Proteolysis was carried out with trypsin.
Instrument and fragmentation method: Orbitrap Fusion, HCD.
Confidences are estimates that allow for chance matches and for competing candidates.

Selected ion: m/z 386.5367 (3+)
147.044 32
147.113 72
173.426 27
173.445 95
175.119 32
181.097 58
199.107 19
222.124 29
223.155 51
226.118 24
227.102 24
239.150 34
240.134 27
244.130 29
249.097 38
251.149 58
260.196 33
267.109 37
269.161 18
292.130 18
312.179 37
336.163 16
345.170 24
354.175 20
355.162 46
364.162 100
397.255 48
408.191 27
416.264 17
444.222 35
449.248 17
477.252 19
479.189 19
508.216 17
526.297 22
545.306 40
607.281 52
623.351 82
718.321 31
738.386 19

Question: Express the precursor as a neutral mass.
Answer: Result 1156.588 Da; calc: (m/z − 1.00728) × 3.

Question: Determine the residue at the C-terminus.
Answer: Residue: lysine (K).

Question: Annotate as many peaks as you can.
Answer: 147.113: y1 +K | 260.196: y2 +I | 397.255: y3 +H | 526.297: y4 +E | 623.351: y5 +P | 312.179: y5^2 | 292.130: b2 +YQ | 364.162: internal PEH | 479.189: internal DPEH

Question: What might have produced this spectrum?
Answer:
1) YQKDPEHIK, 99%

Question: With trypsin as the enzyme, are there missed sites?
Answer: Total missed: 1 (after K3).

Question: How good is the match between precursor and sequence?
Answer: theoretical_mz=386.5365; error=+0.5 ppm.